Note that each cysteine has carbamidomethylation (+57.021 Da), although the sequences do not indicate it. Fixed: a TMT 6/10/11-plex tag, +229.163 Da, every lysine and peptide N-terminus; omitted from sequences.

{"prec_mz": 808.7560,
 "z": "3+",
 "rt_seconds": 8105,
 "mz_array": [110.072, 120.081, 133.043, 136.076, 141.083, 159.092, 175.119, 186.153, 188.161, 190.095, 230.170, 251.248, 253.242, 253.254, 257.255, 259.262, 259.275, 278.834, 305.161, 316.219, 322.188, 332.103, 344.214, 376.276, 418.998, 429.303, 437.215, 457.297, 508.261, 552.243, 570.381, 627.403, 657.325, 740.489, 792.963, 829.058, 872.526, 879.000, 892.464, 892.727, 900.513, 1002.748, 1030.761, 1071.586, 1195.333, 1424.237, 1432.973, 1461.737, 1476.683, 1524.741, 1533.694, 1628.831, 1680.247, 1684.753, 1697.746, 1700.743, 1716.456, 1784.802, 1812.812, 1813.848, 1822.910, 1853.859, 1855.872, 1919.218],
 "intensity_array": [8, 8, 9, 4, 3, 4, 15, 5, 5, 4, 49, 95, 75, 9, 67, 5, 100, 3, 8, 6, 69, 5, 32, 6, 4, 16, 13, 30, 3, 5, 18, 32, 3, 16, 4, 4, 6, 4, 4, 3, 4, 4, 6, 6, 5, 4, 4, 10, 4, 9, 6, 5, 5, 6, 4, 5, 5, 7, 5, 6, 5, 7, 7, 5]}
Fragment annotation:
175.119	y1 +R
322.188	y2 +F
437.215	y3 +D
552.243	y4 +D
1524.741	y11
344.214	b1 +N
457.297	b2 +L
570.381	b3 +I
627.403	b4 +G
740.489	b5 +L
900.513	b6 +C
1071.586	b8 +GN
305.161	y2-17
892.464	y5-17
316.219	a1
429.303	a2
872.526	a6
332.103	CGN internal
120.081	immonium F
133.043	immonium C(cam)
230.170	intact tag
Sequence: NLIGLCGNCNGIKDDFR
Posterior probability: 99%
Could also be: none found
Elemental formula: C97[13C]8H172N28[15N]2O31S2; Theoretical neutral mass: 2423.2455 Da; Precursor error: +0.3 ppm; Bonds covered: 11 of 16; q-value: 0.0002; Measured neutral mass: 2423.246 Da

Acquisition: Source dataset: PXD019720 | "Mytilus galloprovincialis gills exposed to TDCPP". The sample was prepared from Mytilus galloprovincialis. The sample: run type: fraction series; material: gills; mixed conditions: control, solvent control (acetone) and TDCPP 10 µg/L at 7 and 28 days; extract: high pH reversed-phase peptide fraction; fraction: fraction 7. The sample was digested using trypsin. Instrument used: LTQ Orbitrap Elite.